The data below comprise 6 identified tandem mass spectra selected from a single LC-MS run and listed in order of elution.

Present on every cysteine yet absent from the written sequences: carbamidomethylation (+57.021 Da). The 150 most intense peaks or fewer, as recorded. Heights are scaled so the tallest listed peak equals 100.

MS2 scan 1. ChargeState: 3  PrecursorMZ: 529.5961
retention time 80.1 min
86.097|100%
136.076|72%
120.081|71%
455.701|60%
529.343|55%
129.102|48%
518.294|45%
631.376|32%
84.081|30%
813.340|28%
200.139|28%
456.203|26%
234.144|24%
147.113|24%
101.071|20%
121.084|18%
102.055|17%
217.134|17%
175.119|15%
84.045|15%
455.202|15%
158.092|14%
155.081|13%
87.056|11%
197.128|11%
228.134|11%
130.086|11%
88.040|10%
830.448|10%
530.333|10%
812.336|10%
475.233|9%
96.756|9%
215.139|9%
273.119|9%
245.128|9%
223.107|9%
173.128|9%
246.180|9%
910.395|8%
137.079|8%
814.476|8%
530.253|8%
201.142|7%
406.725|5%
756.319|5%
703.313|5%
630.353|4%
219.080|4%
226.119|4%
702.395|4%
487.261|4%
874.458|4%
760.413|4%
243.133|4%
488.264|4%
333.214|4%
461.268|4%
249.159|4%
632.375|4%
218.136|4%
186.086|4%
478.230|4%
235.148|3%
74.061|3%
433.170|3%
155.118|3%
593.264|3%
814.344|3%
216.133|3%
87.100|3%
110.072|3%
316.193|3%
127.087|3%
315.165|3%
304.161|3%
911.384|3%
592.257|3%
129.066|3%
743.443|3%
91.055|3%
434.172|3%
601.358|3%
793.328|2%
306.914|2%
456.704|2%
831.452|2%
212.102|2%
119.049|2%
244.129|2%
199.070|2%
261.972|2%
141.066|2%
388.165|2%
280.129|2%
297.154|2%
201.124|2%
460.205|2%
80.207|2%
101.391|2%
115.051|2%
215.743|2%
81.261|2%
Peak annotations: 147.113 is y1 +K, 74.061 is y1++, 246.180 is y2 +V, 461.268 is y4 +SQ, 518.294 is y5 +G, 631.376 is y6 +I, 316.193 is y6++, 793.328 is b7, 129.102 is y1-H2O, 130.086 is y1-NH3, 280.129 is b5-H2O++, 388.165 is b7-H2O++, 273.119 is int. GSQ, 297.154 is int. SQV-H2O, 315.165 is int. SQV, 84.045 is immonium E-H2O, 84.081 is immonium K-NH3, 86.097 is immonium L/I, 101.071 is immonium Q, 102.055 is immonium E, 136.076 is immonium Y, 87.100 is immonium L/I iso1, 137.079 is immonium Y iso1, 632.375 is y6 iso1
Interpretation: M[Oxidation]KETAESYIGSQVK
Probability: 90%
Next best: n/a
Mods: oxidation on M1; Bonds covered: 6 of 13

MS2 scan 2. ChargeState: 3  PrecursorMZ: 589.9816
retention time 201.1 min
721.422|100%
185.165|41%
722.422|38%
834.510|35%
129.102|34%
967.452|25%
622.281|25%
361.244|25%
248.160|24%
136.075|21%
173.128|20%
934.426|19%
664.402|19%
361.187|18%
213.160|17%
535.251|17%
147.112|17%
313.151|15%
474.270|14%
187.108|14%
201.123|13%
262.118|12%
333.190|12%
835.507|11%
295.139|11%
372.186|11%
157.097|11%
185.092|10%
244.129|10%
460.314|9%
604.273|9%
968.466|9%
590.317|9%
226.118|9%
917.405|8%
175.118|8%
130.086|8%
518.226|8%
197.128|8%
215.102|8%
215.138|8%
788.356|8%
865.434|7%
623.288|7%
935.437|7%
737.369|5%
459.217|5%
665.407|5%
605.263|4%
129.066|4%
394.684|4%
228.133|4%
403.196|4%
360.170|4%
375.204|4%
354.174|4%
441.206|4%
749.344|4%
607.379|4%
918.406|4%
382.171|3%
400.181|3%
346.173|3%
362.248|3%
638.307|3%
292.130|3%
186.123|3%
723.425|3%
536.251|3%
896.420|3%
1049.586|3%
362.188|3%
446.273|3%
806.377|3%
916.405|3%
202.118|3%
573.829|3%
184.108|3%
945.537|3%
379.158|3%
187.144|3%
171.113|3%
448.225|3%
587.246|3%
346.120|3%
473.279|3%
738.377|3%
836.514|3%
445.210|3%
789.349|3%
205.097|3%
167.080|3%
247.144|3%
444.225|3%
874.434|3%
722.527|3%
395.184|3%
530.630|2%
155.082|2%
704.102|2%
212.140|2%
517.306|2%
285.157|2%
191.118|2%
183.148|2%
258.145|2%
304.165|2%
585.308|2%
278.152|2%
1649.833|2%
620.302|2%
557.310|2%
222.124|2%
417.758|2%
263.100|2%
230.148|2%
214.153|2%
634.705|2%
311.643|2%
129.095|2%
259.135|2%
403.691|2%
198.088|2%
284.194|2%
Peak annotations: 147.112 is y1 +K, 248.160 is y2 +T, 361.244 is y3 +L, 460.314 is y4 +V, 607.379 is y5 +F, 664.402 is y6 +G, 721.422 is y7 +G, 834.510 is y8 +I, 417.758 is y8++, 1049.586 is y10 +SQ, 573.829 is y11++ +P, 244.129 is b2 +DK, 372.186 is b3 +Q, 535.251 is b4 +Y, 622.281 is b5 +S, 311.643 is b5++, 360.170 is b6++ +P, 403.691 is b7++ +S, 934.426 is b8 +Q, 129.102 is y1-H2O, 130.086 is y1-NH3, 230.148 is y2-H2O, 945.537 is y9-NH3, 226.118 is b2-H2O, 354.174 is b3-H2O, 518.226 is b4-NH3, 604.273 is b5-H2O, 788.356 is b7-H2O, 394.684 is b7-H2O++, 916.405 is b8-H2O, 917.405 is b8-NH3, 157.097 is int. SP-CO, 167.080 is int. SP-H2O, 171.113 is int. IG, 185.092 is int. SP, 185.165 is int. VL-CO, 187.144 is int. LT-CO, 197.128 is int. LT-H2O, 205.097 is int. GF, 213.160 is int. VL, 215.138 is int. LT, 228.133 is int. IGG, 247.144 is int. FV, 262.118 is int. GGF, 292.130 is int. QY, 295.139 is int. PSQ-H2O, 304.165 is int. GFV, 313.151 is int. PSQ, 361.187 is int. GGFV, 375.204 is int. IGGF, 379.158 is int. QYS, 400.181 is int. SPSQ, 136.075 is immonium Y, 362.188 is int. GGFV iso1, 362.248 is y3 iso1, 395.184 is b7-H2O++ iso1, 536.251 is b4 iso1, 623.288 is b5 iso1, 665.407 is y6 iso1, 722.422 is y7 iso1, 723.425 is y7 iso2, 835.507 is y8 iso1, 836.514 is y8 iso2, 918.406 is b8-NH3 iso1, 935.437 is b8 iso1
Interpretation: DKQYSPSQIGGFVLTK
Probability: 99%
Next best: n/a
Mods: none; Bonds covered: 14 of 15

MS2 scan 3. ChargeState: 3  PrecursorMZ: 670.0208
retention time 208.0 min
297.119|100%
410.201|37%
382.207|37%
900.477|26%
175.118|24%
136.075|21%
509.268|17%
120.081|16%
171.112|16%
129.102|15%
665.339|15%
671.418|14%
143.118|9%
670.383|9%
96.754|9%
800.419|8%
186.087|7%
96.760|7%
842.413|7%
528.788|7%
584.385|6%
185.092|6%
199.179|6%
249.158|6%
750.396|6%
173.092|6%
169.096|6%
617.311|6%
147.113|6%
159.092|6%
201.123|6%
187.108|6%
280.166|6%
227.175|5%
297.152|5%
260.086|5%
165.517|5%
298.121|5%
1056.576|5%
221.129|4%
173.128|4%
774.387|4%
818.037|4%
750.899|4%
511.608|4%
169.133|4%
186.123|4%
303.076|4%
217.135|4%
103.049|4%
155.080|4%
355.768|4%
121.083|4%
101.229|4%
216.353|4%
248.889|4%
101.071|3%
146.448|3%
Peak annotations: 175.118 is y1 +R, 584.385 is y5, 900.477 is y8 +NDS, 1056.576 is y10 +GV, 528.788 is y10++, 665.339 is y13++ +TGD, 750.396 is y15++ +AV, 297.119 is b3 +[Gln->pyro-Glu]-QGQ, 410.201 is b4 +I, 509.268 is b5 +V, 382.207 is a4, 143.118 is int. VA-CO, 169.096 is int. PA, 171.112 is int. VA, 173.128 is int. VT-CO, 185.092 is int. SP, 186.087 is int. GQ, 201.123 is int. VT, 101.071 is immonium Q, 298.121 is b3 iso1, 750.899 is y15++ iso1
Interpretation: [Gln->pyro-Glu]-QGQIVAVTGDGVNDSPALKR
Probability: 90%
Next best: n/a
Mods: cyclisation to pyroglutamate on the N-terminus; Bonds covered: 8 of 19; From protein: Sodium/potassium-transporting ATPase subunit alpha (TRIADDRAFT_63163, B3RIH3)

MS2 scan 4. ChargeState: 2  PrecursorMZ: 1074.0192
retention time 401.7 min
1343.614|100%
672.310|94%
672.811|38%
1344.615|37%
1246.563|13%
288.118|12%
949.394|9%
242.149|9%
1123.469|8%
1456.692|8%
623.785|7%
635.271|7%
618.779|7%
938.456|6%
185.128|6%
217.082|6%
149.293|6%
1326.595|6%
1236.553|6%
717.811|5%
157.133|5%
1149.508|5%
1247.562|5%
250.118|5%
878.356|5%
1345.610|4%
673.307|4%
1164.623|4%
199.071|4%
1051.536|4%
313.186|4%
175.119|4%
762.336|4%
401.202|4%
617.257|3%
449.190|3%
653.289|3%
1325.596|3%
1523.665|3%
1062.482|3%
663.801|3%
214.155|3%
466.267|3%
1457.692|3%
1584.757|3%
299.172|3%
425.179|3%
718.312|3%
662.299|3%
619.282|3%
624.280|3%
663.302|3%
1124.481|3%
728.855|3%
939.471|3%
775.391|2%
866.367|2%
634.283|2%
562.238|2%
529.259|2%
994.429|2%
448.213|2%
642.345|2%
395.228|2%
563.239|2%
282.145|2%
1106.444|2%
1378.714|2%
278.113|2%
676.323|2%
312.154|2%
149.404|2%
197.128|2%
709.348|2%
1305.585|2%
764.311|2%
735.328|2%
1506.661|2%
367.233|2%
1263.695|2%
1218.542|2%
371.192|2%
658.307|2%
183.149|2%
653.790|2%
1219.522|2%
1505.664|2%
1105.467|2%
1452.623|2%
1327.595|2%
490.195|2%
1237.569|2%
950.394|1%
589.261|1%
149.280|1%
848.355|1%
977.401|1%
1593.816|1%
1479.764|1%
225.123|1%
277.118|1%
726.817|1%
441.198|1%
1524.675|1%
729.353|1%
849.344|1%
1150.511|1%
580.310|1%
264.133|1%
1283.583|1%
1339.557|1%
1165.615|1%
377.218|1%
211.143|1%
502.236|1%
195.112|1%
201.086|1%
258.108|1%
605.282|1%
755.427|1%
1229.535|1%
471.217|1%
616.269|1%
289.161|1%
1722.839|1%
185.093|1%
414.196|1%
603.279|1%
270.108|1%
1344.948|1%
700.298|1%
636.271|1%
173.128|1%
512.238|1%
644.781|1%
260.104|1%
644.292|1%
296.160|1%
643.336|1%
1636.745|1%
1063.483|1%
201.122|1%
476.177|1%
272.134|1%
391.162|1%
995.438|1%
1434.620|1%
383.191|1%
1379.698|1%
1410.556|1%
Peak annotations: 175.119 is y1 +R, 448.213 is y4 +SAD, 676.323 is y6 +ID, 775.391 is y7 +V, 938.456 is y8 +Y, 1051.536 is y9 +I, 1164.623 is y10 +L, 1263.695 is y11 +V, 1378.714 is y12 +D, 1479.764 is y13 +T, 1593.816 is y14 +N, 1722.839 is y15 +E, 278.113 is b2 +NY, 425.179 is b3 +F, 272.134 is y2-H2O, 658.307 is y6-H2O, 260.104 is b2-H2O, 250.118 is a2
Interpretation: NYFENTDVLIYVIDSADR
Probability: 90%
Next best: n/a
Mods: none; Bonds covered: 13 of 17; From protein: ADP-ribosylation factor-like protein 3 (TRIADDRAFT_60721, B3S972)

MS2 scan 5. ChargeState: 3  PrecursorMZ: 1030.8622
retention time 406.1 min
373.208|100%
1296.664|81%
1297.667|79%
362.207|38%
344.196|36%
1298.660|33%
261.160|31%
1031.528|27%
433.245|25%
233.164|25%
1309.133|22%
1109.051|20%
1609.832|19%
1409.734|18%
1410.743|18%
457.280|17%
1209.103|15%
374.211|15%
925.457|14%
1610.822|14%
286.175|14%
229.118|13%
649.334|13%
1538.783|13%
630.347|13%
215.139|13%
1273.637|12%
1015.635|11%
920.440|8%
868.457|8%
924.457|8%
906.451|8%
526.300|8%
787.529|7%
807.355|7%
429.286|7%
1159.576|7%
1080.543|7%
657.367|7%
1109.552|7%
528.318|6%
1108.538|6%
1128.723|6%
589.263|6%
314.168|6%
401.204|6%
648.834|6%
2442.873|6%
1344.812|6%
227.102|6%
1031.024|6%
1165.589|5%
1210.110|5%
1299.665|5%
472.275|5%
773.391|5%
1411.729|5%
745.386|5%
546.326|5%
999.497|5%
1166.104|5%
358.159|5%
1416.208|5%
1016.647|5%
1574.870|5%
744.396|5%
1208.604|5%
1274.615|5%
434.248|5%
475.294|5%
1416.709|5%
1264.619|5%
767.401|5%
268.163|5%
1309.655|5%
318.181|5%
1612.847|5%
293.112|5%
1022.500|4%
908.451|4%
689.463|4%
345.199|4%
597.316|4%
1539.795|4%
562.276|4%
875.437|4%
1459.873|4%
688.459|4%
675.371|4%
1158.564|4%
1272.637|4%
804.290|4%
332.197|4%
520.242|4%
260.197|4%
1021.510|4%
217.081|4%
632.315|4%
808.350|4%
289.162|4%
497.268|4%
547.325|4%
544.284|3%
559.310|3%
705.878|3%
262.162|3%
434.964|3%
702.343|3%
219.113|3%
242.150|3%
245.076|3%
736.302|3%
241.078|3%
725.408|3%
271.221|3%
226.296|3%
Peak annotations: 373.208 is y3 +PEK, 472.275 is y4 +V, 559.310 is y5 +S, 630.347 is y6 +A, 767.401 is y7 +H, 868.457 is y8 +T, 999.497 is y9 +M, 1296.664 is y12 +PSL, 648.834 is y12++, 1409.734 is y13 +L, 1538.783 is y14 +E, 1609.832 is y15 +A, 1108.538 is y21++, 1208.604 is y23++ +SL, 261.160 is b2 +IF, 362.207 is b3 +T, 475.294 is b4 +L, 546.326 is b5 +A, 675.371 is b6 +E, 1264.619 is y24-NH3++, 344.196 is b3-H2O, 457.280 is b4-H2O, 528.318 is b5-H2O, 657.367 is b6-H2O, 744.396 is b7-H2O, 233.164 is a2, 215.139 is int. TL, 217.081 is int. ES, 227.102 is int. PE, 268.163 is int. TLA-H2O, 286.175 is int. TLA, 293.112 is int. YE, 314.168 is int. LAE, 401.204 is int. LAES, 433.245 is int. FTLA, 262.162 is b2 iso1, 345.199 is b3-H2O iso1, 374.211 is y3 iso1, 434.248 is int. FTLA iso1, 547.325 is b5 iso1, 1297.667 is y12 iso1, 1298.660 is y12 iso2, 1299.665 is y12 iso3, 1410.743 is y13 iso1, 1539.795 is y14 iso1, 1610.822 is y15 iso1
Interpretation: IFTLAESLGGYESLAELPSLMTHASVPEK
Probability: 99%
Next best: n/a
Mods: none; Bonds covered: 17 of 28; From protein: cystathionine gamma-lyase (TRIADDRAFT_36312, B3S3W7)

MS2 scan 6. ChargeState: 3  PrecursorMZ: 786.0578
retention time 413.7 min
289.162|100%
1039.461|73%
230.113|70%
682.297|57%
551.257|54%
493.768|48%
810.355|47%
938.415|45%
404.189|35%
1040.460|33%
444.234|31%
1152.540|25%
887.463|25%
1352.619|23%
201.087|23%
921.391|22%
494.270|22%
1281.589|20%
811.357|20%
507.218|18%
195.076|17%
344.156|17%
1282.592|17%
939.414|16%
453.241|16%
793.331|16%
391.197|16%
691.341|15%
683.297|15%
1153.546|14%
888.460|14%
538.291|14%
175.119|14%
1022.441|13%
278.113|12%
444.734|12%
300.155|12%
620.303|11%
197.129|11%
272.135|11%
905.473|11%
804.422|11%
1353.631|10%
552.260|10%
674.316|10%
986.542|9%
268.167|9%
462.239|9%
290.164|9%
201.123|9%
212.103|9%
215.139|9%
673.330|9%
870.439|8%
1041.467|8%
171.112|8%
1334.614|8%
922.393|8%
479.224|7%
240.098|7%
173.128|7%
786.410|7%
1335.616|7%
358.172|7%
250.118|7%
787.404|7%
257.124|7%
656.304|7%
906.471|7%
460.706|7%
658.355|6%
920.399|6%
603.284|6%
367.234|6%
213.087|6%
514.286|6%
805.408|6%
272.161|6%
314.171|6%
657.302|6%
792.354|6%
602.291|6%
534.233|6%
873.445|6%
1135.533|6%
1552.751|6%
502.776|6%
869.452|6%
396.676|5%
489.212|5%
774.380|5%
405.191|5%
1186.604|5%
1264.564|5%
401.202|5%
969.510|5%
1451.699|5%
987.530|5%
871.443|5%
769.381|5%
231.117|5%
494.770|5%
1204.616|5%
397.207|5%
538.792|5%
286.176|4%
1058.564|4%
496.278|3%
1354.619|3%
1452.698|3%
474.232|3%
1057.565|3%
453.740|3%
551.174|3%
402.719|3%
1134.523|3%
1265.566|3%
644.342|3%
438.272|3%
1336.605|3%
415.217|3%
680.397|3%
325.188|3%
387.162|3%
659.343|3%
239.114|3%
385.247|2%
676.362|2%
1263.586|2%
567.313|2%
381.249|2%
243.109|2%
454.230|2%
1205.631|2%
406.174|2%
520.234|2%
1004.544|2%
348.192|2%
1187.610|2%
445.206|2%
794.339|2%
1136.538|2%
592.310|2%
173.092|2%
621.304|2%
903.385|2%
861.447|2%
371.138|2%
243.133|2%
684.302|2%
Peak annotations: 175.119 is y1 +R, 289.162 is y2 +N, 404.189 is y3 +D, 551.257 is y4 +F, 682.297 is y5 +M, 810.355 is y6 +Q, 938.415 is y7 +Q, 1039.461 is y8 +T, 520.234 is y8++, 1152.540 is y9 +L, 1281.589 is y10 +E, 1352.619 is y11 +A, 1451.699 is y12 +V, 1552.751 is y13 +T, 230.113 is b2 +TQ, 344.156 is b3 +N, 507.218 is b4 +Y, 620.303 is b5 +L, 691.341 is b6 +A, 804.422 is b7 +L, 905.473 is b8 +T, 1004.544 is b9 +V, 1204.616 is b11 +AE, 272.135 is y2-NH3, 387.162 is y3-NH3, 534.233 is y4-NH3, 793.331 is y6-NH3, 396.676 is y6-H2O++, 920.399 is y7-H2O, 921.391 is y7-NH3, 460.706 is y7-H2O++, 1022.441 is y8-NH3, 1263.586 is y10-H2O, 1264.564 is y10-NH3, 1334.614 is y11-H2O, 212.103 is b2-H2O, 213.087 is b2-NH3, 489.212 is b4-H2O, 602.291 is b5-H2O, 673.330 is b6-H2O, 674.316 is b6-NH3, 887.463 is b8-H2O, 1057.565 is b10-H2O, 1186.604 is b11-H2O, 479.224 is a4, 592.310 is a5, 171.112 is int. VA, 173.092 is int. AE-CO, 173.128 is int. TV-CO, 197.129 is int. LT-H2O, 201.087 is int. AE, 201.123 is int. TV, 215.139 is int. LT, 243.109 is int. QN, 243.133 is int. EL, 250.118 is int. NY-CO, 257.124 is int. QQ, 268.167 is int. ALT-H2O, 272.161 is int. TVA, 278.113 is int. NY, 286.176 is int. ALT, 300.155 is int. VAE, 314.171 is int. AEL, 348.192 is int. YLA, 358.172 is int. TQQ, 385.247 is int. ALTV, 391.197 is int. NYL, 401.202 is int. TVAE, 406.174 is int. QNY, 415.217 is int. AELT, 231.117 is b2 iso1, 290.164 is y2 iso1, 405.191 is y3 iso1, 552.260 is y4 iso1, 621.304 is b5 iso1, 683.297 is y5 iso1, 684.302 is y5 iso2, 794.339 is y6-NH3 iso1, 811.357 is y6 iso1, 888.460 is b8-H2O iso1, 906.471 is b8 iso1, 922.393 is y7-NH3 iso1, 939.414 is y7 iso1, 1040.460 is y8 iso1, 1041.467 is y8 iso2, 1153.546 is y9 iso1, 1187.610 is b11-H2O iso1, 1265.566 is y10-NH3 iso1, 1282.592 is y10 iso1, 1335.616 is y11-H2O iso1, 1353.631 is y11 iso1, 1452.698 is y12 iso1
Interpretation: TQNYLALTVAELTQQMFDNR
Probability: 99%
Next best: n/a
Mods: none; Bonds covered: 18 of 19; From protein: Tubulin beta chain (TRIADDRAFT_22309, B3RS67)

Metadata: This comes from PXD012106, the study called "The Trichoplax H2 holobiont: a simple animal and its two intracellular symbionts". Organism: Trichoplax sp. H2. The sample: material: whole animals. Proteins were proteolysed with trypsin. Mass spectrometer Q Exactive, fragmentation HCD.